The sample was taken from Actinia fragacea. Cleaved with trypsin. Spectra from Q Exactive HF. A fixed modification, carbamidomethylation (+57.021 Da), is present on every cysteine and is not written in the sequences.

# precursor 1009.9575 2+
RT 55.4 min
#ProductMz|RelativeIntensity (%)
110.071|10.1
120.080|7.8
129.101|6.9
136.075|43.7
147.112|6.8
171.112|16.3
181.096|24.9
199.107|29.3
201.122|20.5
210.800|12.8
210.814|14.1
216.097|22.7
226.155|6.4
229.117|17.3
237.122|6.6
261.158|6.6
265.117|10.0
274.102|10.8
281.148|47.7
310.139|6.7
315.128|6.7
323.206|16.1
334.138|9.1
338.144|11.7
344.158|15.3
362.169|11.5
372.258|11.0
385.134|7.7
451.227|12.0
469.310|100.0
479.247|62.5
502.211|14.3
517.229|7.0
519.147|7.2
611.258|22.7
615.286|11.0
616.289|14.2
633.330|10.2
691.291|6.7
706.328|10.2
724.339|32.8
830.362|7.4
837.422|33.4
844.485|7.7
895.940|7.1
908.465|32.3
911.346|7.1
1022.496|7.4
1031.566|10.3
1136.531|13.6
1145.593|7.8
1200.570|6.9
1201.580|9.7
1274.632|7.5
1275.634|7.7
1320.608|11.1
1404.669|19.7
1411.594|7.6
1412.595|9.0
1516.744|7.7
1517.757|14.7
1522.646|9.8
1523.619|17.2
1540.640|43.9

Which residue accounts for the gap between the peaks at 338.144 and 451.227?
The step is 113.083; leucine or isoleucine (L/I) has residue mass 113.084 and matches it.

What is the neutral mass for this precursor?
2017.900 Da. Working: subtract the proton mass 1.00728 from the m/z, then multiply by 2.

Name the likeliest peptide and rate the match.
EAHLCILANNCDEPTYV
Reliability: highly likely, 90%

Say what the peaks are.
110.071 → imm H
136.075 → imm Y
171.112 → int(PT-CO)
181.096 → int(PT-H2O)
199.107 → int(PT)
237.122 → int(TY-CO)
265.117 → int(TY)
281.148 → y2
338.144 → b3
344.158 → int(PTY-H2O)
362.169 → int(PTY)
451.227 → b4
479.247 → y4
519.147 → int(NCDE)
611.258 → b5
706.328 → b6-H2O
724.339 → b6
837.422 → b7
908.465 → b8
1022.496 → b9
1136.531 → b10
1411.594 → b12
1412.595 → b12 M+1
1522.646 → b13-H2O
1523.619 → b13-NH3
1540.640 → b13

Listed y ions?
y2 and y4.

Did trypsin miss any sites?
Missed sites: 0.

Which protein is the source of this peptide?
40S ribosomal protein S12 (LOC116295914, A0A6P8HWH4, Actinia tenebrosa), residues 53 to 69.